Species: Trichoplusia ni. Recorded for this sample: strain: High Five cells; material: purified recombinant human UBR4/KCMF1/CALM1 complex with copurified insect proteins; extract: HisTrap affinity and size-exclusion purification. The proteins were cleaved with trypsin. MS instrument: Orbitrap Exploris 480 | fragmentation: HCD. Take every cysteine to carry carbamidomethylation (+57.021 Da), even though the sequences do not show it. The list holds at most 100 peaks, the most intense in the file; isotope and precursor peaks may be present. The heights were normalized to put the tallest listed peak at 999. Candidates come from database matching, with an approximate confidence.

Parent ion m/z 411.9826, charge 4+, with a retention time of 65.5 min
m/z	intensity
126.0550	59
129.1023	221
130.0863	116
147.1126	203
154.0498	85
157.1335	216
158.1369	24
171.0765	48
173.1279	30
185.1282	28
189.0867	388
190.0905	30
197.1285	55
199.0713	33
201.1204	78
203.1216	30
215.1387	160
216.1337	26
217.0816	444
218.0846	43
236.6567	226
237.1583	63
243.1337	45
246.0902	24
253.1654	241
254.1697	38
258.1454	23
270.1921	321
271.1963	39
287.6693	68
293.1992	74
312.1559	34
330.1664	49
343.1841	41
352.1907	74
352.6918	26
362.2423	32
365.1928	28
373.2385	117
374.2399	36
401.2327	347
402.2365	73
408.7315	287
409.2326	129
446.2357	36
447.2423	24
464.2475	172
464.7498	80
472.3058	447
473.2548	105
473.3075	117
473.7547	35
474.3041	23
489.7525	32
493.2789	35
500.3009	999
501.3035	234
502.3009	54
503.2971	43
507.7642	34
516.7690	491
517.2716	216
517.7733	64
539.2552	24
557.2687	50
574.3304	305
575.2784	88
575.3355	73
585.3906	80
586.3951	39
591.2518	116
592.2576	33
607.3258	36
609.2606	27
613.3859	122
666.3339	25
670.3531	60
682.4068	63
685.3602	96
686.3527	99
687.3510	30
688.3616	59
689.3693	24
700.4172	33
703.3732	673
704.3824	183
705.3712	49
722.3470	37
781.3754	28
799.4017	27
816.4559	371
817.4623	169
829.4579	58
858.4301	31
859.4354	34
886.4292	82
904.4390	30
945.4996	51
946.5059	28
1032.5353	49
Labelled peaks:
500.3009  b4
703.3732  y6
516.7690  y9(2+)
472.3058  a4
217.0816  int. SE
189.0867  int. SE-28
816.4559  y7
401.2327  b3
270.1921  b2
574.3304  y5
408.7315  y7(2+)
253.1654  b2-17
501.3035  b4 M+1
129.1023  y1-18
517.2716  y9(2+) M+1
147.1126  y1
704.3824  y6 M+1
464.2475  y8-18(2+)
817.4623  y7 M+1
215.1387  int. EI-28
409.2326  y7(2+) M+1
613.3859  b5
473.3075  a4 M+1
373.2385  a3
130.0863  y1-17
473.2548  y8(2+)
686.3527  y6-17
685.3602  y6-18
464.7498  y8-18(2+) M+1
585.3906  a5
201.1204  b3(2+)
352.1907  y6(2+)
402.2365  b3 M+1
575.3355  y5 M+1
287.6693  y5(2+)
517.7733  y9(2+) M+2
682.4068  b6-18
688.3616  y12(2+)
829.4579  b7
945.4996  y8
1032.5353  y9
330.1664  y3-17
243.1337  int. EI
218.0846  int. SE M+1
503.2971  y4
343.1841  y6-18(2+)
586.3951  a5 M+1
271.1963  b2 M+1
254.1697  b2-17 M+1
374.2399  a3 M+1
473.7547  y8(2+) M+1
507.7642  y9-18(2+)
700.4172  b6
199.0713  int. SE-18
190.0905  int. SE-28 M+1
687.3510  y6-17 M+1
946.5059  y8 M+1
352.6918  y6(2+) M+1
258.1454  y2-18
Best hit: LRMVISEIEARAEK
Chance of being right: 99%
Modifications: none
Calculated mass: 1643.9029 Da
Share of listed intensity explained: 82%
Bonds covered: 10 of 13